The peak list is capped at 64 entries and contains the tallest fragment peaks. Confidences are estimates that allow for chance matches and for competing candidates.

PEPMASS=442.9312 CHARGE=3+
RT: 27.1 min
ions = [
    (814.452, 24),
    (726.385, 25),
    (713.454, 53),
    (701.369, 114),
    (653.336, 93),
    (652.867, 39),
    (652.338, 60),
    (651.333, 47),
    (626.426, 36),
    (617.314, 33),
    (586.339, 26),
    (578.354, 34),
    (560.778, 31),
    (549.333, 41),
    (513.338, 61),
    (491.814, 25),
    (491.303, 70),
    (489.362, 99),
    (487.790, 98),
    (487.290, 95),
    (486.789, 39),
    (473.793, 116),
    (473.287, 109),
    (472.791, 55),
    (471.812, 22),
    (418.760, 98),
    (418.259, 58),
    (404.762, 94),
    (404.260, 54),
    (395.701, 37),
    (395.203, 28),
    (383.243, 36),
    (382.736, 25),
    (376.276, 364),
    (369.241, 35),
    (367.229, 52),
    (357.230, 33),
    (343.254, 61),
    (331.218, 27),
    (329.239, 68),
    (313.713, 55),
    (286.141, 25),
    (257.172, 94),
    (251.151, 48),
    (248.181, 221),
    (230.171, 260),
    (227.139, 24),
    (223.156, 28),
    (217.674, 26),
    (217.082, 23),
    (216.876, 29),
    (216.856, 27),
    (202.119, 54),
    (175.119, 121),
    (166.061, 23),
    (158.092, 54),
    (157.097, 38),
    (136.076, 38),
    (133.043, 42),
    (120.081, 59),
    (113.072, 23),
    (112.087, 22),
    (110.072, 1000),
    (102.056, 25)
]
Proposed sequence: [TMT6plex]-DLQDLHK[TMT6plex], probability 90%
Mods: a TMT 6/10/11-plex tag on the N-terminus and a TMT 6/10/11-plex tag on K7
Molecular formula: C53[13C]8H101N13[15N]2O17
Precursor error: +0.7 ppm
Share of listed intensity explained: 42%
Backbone bonds with an ion: 4 of 6
Protein match: Collectin-12 (Colec12, Q4V885)
Location: 313-319
Neutral mass: 1325.772 Da
Order not shown by the fragments: D1-Q3
Annotated peaks: 110.072 (imm(H)) | 230.171 (tag ion) | 257.172 (y2 2+) | 313.713 (y3 2+) | 376.276 (y1) | 513.338 (y2) | 586.339 (b3) | 626.426 (y3) | 701.369 (b4) | 814.452 (b5)

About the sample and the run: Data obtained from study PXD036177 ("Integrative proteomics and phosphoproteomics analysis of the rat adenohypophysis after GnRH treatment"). Derived from Rattus norvegicus. Experimental condition: material: adenohypophysis; multiplexed conditions: negative control and GnRH (gonadorelin) treated. The sample was digested using trypsin. Fragment spectra were generated by HCD and measured on Q Exactive HF.